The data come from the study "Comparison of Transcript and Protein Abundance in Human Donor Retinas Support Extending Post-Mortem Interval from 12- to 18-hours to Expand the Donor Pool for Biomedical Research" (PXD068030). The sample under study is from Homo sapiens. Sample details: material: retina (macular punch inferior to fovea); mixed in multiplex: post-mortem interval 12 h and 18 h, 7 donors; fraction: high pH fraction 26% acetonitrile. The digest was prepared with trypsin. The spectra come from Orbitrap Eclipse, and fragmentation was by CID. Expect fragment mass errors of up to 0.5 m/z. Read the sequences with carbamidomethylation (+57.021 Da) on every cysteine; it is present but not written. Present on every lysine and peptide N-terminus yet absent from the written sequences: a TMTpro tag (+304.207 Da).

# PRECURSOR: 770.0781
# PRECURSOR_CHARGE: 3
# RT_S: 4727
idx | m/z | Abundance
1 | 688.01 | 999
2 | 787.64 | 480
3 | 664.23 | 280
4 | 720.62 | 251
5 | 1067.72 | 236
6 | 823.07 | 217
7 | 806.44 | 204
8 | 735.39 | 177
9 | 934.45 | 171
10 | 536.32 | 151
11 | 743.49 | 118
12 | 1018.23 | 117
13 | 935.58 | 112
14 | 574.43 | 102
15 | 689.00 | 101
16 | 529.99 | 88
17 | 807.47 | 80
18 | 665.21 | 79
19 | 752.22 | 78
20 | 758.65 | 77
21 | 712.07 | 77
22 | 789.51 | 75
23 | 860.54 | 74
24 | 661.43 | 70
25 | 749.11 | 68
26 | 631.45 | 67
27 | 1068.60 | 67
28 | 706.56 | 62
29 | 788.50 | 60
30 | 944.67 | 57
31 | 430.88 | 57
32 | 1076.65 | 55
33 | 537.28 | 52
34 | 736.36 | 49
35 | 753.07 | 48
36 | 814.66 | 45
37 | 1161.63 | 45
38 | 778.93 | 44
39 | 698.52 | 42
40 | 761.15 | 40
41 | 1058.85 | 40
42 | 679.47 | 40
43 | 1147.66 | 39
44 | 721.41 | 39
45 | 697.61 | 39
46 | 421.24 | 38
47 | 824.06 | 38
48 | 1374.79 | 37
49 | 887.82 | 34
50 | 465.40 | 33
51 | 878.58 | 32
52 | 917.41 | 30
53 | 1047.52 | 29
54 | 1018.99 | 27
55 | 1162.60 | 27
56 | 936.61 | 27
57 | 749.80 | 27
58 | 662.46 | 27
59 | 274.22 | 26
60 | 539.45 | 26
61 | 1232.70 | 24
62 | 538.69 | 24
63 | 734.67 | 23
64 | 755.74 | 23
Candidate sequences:
* GSLVQASEANLQAAQDFVR (very high, 99%)
Molecular formula: C93[13C]7H163N27[15N]2O33
Calculated mass: 2307.2144 Da
Intensity explained: 69%
Protein: Inter-alpha-trypsin inhibitor heavy chain H1 (ITIH1, P19827)
Protein's organism: Homo sapiens
Neutral mass: 2307.212 Da
Marked peaks:
m/z 688.01: b11(2+)
m/z 787.64: b13(2+)
m/z 664.23: y5
m/z 1067.72: b18(2+)
m/z 823.07: b14(2+)
m/z 806.44: y7
m/z 735.39: y6
m/z 934.45: y8
m/z 536.32: y4
m/z 1018.23: b17(2+)
m/z 935.58: y8 iso1
m/z 574.43: b9(2+)
m/z 807.47: y7 iso1
m/z 665.21: y5 iso1
m/z 789.51: b5
m/z 860.54: b6
m/z 661.43: b4
m/z 631.45: b10(2+)
m/z 944.67: b16(2+)
m/z 1076.65: b8
m/z 537.28: y4 iso1
m/z 736.36: y6 iso1
m/z 1161.63: y10
m/z 1147.66: b9
m/z 1374.79: b11
m/z 1047.52: y9
m/z 1162.60: y10 iso1
m/z 662.46: b4 iso1
m/z 274.22: y2
m/z 1232.70: y11